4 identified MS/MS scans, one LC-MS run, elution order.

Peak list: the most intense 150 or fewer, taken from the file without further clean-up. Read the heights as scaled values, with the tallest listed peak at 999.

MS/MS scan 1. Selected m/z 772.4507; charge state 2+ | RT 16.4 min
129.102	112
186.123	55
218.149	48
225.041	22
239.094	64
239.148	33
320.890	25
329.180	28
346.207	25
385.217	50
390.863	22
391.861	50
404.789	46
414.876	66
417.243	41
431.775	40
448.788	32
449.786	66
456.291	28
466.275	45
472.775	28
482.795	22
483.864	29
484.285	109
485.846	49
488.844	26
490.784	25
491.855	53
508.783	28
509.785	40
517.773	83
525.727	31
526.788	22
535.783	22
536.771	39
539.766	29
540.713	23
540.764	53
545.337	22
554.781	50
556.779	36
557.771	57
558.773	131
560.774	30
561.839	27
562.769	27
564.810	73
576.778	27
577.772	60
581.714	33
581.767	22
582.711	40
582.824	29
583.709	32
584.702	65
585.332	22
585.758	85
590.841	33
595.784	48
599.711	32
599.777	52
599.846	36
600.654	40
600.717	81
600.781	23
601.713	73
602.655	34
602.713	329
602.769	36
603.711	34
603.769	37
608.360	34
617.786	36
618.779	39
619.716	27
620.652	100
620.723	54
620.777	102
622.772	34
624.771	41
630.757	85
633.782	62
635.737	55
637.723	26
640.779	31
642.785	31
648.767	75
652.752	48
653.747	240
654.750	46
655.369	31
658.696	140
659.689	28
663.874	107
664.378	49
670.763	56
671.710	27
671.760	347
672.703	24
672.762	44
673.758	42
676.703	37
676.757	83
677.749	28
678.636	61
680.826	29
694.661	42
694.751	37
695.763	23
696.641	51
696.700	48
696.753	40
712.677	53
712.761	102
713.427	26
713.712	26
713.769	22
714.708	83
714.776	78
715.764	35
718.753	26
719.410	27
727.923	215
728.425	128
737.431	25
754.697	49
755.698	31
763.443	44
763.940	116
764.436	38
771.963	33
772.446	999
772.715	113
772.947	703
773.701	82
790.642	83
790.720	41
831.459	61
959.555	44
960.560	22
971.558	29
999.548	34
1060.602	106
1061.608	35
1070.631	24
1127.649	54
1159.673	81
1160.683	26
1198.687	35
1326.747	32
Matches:
  AGAGKVTKSAQKAQKA (0.99)
Mods: none
Elemental formula: C65H118N22O21
Precursor error: +1.7 ppm
Explained intensity: 36%
Fragment ions: precursor^2 at 772.446 | precursor^2+i at 772.947 | b15^2 at 727.923 | b15^2+i at 728.425 | precursor-17^2 at 763.940 | b6 at 484.285 | b14^2 at 663.874 | y10 at 1060.602 | y11 at 1159.673 | y8 at 831.459 | b12 at 1127.649 | b5 at 385.217 | b14^2+i at 664.378 | y2 at 218.149 | b6-18 at 466.275 | precursor-18^2 at 763.443 | y9 at 959.555 | y4 at 417.243 | precursor-17^2+i at 764.436 | b13^2 at 599.846 | y10+i at 1061.608 | b13 at 1198.687 | b11 at 999.548 | b13-18^2 at 590.841 | b14 at 1326.747 | b14-17^2 at 655.369 | a11 at 971.558 | a6 at 456.291 | y3-17 at 329.180 | b15-17^2 at 719.410 | b8 at 713.427 | y11+i at 1160.683 | y3 at 346.207 | b7 at 585.332 | y5 at 545.337 | y9+i at 960.560

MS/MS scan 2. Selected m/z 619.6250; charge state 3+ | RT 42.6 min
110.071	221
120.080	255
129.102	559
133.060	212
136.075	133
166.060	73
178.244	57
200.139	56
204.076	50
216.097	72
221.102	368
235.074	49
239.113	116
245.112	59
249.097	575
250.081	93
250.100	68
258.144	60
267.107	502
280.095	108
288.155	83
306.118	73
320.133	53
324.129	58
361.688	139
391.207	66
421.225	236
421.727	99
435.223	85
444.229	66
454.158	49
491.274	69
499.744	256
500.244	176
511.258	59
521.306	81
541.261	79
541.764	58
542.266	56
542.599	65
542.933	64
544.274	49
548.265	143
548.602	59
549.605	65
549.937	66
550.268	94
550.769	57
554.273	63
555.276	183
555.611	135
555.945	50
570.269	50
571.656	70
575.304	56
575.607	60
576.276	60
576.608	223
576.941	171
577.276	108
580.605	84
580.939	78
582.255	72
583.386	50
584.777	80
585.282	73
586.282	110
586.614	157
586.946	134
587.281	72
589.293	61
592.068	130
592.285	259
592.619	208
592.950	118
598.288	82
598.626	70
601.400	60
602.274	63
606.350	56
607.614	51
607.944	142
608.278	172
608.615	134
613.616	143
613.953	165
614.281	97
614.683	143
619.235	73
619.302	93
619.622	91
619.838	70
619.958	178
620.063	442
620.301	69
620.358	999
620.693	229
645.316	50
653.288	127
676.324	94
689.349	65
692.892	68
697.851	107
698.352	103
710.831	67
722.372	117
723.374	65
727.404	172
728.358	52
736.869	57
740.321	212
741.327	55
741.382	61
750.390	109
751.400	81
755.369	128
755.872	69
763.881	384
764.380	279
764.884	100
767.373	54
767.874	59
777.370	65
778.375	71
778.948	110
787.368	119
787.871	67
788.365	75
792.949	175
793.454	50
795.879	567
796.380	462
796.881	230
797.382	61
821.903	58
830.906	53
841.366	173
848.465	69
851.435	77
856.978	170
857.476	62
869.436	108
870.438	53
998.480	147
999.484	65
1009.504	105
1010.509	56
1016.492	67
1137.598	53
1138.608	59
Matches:
  EHGIRFFETSAKSSM[Oxidation]N (0.99)
Mods: oxidation on M15
Elemental formula: C79H121N23O27S
Precursor error: +0.5 ppm
Explained intensity: 46%
Fragment ions: b2-18 at 249.097 | y14^2 at 795.879 | b2 at 267.107 | y14^2+i at 796.380 | y14-64^2 at 763.881 | y14-64^2+i at 764.380 | b8-18^2 at 499.744 | F immonium at 120.080 | y14^2+2i at 796.881 | y15^3 at 576.608 | H immonium at 110.071 | y1 at 133.060 | y7 at 740.321 | precursor^3+i at 619.958 | b8-18^2+i at 500.244 | y8 at 841.366 | y15^3+i at 576.941 | precursor-18^3+i at 613.953 | b8-18 at 998.480 | precursor-18^3 at 613.616 | b6-18^2 at 361.688 | y6 at 653.288 | y14-17^2 at 787.368 | b6-18 at 722.372 | a2 at 239.113 | b7-18 at 869.436 | y2 at 280.095 | y15^3+2i at 577.276 | y14-64^2+2i at 764.884 | b9-18^2 at 550.268 | y7-64 at 676.324 | precursor^3 at 619.622 | b7-18^2 at 435.223 | b5-18^2 at 288.155 | precursor-64^3 at 598.288 | b3-18 at 306.118 | y2-64 at 216.097 | y5 at 582.255 | precursor-64^3+i at 598.626 | b2-18+i at 250.100 | y12^2 at 710.831 | y14-17^2+i at 787.871 | b8 at 1016.492 | b7^2 at 444.229 | b6-18+i at 723.374 | b8-18+i at 999.484 | y8-64 at 777.370 | y6-64 at 589.293 | y14^2+3i at 797.382 | y13^2+i at 767.874 | b3 at 324.129 | b9-18^2+i at 550.769 | b13-18^2 at 736.869 | b5-18 at 575.304 | internal-AK at 200.139 | y7+i at 741.327 | y13^2 at 767.373 | b7-18+i at 870.438 | y4 at 454.158 | internal-SM[Oxidation] at 235.074

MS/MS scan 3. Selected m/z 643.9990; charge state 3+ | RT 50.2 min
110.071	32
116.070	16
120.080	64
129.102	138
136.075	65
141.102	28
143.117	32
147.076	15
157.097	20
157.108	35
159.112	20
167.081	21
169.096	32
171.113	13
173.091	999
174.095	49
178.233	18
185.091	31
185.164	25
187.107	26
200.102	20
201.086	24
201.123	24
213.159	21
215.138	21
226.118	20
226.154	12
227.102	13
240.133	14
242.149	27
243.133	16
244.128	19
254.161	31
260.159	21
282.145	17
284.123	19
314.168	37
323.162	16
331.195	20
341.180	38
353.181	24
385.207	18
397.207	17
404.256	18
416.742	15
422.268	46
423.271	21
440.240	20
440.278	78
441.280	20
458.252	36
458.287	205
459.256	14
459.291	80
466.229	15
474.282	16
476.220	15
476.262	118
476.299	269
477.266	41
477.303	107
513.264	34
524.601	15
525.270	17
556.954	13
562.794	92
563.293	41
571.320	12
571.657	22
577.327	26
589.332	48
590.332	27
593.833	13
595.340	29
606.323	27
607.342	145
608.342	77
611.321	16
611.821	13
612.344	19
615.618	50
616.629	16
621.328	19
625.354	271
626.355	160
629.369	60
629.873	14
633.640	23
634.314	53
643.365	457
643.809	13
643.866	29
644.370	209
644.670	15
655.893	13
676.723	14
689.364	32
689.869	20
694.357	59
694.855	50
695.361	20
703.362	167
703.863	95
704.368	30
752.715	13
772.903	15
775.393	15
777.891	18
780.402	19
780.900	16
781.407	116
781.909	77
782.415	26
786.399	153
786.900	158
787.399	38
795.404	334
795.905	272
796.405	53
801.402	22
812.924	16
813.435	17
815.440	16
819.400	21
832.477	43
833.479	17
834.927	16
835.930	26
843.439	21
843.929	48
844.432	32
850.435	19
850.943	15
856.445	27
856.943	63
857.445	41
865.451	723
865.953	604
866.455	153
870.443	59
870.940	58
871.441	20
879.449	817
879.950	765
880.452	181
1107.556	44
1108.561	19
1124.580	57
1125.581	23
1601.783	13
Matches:
  RPPLPRDYEPPSPSPAPG (0.90)
Mods: none
Elemental formula: C87H132N24O26
Precursor error: +0.4 ppm
Explained intensity: 47%
Fragment ions: y2 at 173.091 | b16^2 at 879.449 | b16^2+i at 879.950 | b14^2 at 795.404 | b14^2+i at 795.905 | b16^2+2i at 880.452 | b12^2 at 703.362 | b14-18^2+i at 786.900 | b14-18^2 at 786.399 | b12^2+i at 703.863 | b9^2 at 562.794 | Y immonium at 136.075 | b12-18^2 at 694.357 | b16-18^2 at 870.443 | b16-18^2+i at 870.940 | b9 at 1124.580 | b14^2+2i at 796.405 | b12-18^2+i at 694.855 | y2+i at 174.095 | b15^2 at 843.929 | b9-17 at 1107.556 | b7 at 832.477 | b9^2+i at 563.293 | y4 at 341.180 | b14-18^2+2i at 787.399 | internal-PA at 169.096 | b15^2+i at 844.432 | internal-PS at 185.091 | b2 at 254.161 | b12^2+2i at 704.368 | internal-PA-28 at 141.102 | internal-PSPA at 353.181 | b9+i at 1125.581 | internal-PS-18 at 167.081 | b16-18^2+2i at 871.441 | b12-18^2+2i at 695.361 | y3-18 at 226.118 | internal-PS-28 at 157.097 | b9-17+i at 1108.561 | y3 at 244.128 | b7+i at 833.479 | internal-PPS at 282.145 | y6 at 525.270 | b15-18^2 at 834.927 | b10^2 at 611.321 | b7^2 at 416.742 | internal-PPSPS at 466.229 | b10^2+i at 611.821 | internal-EP at 227.102

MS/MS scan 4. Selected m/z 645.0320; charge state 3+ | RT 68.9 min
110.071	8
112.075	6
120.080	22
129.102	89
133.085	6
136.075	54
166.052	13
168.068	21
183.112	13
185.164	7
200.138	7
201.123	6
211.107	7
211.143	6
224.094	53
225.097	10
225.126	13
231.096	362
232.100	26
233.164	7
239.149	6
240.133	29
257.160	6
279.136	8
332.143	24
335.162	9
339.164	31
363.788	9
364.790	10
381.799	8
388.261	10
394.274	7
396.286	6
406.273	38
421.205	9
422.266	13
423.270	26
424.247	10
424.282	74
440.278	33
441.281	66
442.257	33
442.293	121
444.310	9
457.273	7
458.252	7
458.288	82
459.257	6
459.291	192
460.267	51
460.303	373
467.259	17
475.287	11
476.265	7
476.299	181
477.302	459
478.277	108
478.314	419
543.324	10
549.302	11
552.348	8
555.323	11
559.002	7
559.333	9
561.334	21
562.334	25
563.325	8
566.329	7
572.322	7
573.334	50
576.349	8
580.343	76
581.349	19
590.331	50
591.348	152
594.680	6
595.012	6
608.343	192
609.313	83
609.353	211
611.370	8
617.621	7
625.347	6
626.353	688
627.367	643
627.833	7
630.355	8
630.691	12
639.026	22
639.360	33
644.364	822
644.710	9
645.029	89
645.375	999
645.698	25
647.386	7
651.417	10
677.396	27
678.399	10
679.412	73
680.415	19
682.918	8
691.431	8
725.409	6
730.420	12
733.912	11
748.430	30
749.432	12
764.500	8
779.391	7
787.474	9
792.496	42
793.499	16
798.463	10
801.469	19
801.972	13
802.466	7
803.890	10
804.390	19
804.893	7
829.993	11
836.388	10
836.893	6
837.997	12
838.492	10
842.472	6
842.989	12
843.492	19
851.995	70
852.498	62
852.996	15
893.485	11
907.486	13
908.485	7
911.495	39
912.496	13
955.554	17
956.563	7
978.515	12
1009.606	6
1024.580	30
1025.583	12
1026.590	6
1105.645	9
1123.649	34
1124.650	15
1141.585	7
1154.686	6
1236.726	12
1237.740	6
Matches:
  [Gln->pyro-Glu]-QVQKIVLYAKKVGYTPD (0.99)
Mods: cyclisation to pyroglutamate on the N-terminus
Elemental formula: C91H145N21O25
Precursor error: +1.1 ppm
Explained intensity: 17%
Fragment ions: y2 at 231.096 | b8^2 at 478.277 | precursor^3 at 645.029 | b5 at 580.343 | b6 at 679.412 | b15^2 at 851.995 | b15^2+i at 852.498 | Y immonium at 136.075 | b7 at 792.496 | precursor-17^3 at 639.360 | b3 at 339.164 | y2+i at 232.100 | b5-18 at 562.334 | y3 at 332.143 | precursor-18^3 at 639.026 | b5+i at 581.349 | b14^2 at 801.469 | b15-17^2 at 843.492 | b6+i at 680.415 | b8 at 955.554 | b4 at 467.259 | b7+i at 793.499 | b15^2+2i at 852.996 | y8 at 907.486 | b4-18^2 at 225.126 | b14^2+i at 801.972 | a2 at 183.112 | y9 at 978.515 | b15-18^2 at 842.989 | y13^2 at 733.912 | a6 at 651.417 | b12^2 at 691.431 | a5 at 552.348 | b12-17^2 at 682.918 | a7 at 764.500 | b8+i at 956.563 | y10 at 1141.585 | y11^2 at 627.833 | y7 at 779.391 | b2 at 211.107 | y8+i at 908.485 | b10 at 1154.686 | y13-17^2 at 725.409

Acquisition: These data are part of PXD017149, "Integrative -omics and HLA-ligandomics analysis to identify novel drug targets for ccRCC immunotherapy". The sample was obtained from Homo sapiens. HLA ligandomics of clear cell renal cell carcinoma tumors, paired non-tumor kidney tissue and benign tissues was used to find tumor-exclusive HLA-presented peptides. These were intersected with ccRCC-enriched pathway genes from transcriptomics to propose immunotherapy targets. Sample conditions: material: tumor tissue; clinical group: clear cell renal cell carcinoma; extract: HLA class II peptides (Tü39 and L243 immunoprecipitation). The spectra come from peptides that were not subjected to protease digestion. Acquired on LTQ Orbitrap with HCD.